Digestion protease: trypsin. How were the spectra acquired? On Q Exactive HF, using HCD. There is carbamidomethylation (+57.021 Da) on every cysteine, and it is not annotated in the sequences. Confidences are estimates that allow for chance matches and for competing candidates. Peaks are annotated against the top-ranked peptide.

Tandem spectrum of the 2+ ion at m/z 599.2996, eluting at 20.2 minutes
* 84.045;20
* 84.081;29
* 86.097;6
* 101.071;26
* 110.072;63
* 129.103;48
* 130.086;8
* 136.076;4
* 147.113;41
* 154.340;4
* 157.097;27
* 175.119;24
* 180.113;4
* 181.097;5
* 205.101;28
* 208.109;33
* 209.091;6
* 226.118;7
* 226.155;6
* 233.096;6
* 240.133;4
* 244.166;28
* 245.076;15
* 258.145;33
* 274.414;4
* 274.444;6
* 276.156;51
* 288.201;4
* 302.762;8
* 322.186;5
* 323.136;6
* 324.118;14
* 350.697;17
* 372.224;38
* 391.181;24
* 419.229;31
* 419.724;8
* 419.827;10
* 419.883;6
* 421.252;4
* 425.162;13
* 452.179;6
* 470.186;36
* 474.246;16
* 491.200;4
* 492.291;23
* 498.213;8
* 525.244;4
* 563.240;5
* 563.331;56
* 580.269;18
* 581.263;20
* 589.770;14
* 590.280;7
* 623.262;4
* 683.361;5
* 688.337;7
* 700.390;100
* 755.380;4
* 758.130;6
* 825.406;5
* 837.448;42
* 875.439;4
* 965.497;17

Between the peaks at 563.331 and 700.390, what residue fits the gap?
Delta = 137.059; match: histidine (H) (residue mass 137.059).

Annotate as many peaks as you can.
- 84.045: imm(Q-NH3)
- 101.071: imm(Q)
- 110.072: imm(H)
- 175.119: y1
- 205.101: a2
- 233.096: b2
- 322.186: y2
- 350.697: y6++
- 419.229: y7++
- 421.252: y3
- 492.291: y4
- 498.213: b4
- 563.331: y5
- 683.361: y6-NH3
- 700.390: y6
- 837.448: y7
- 965.497: y8

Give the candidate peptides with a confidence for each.
TMQHHAAVFR
Probability correct: 99%

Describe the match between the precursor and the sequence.
Theoretical m/z 599.3009; mass error -2.2 ppm.

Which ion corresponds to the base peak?
The ion y6 accounts for m/z 700.390: the last 6 residues (HAAVFR), charge 1+.

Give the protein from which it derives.
Succinate dehydrogenase [ubiquinone] flavoprotein subunit, mitochondrial (SdhA, Q94523), residues 516 to 525.

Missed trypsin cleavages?
No, none.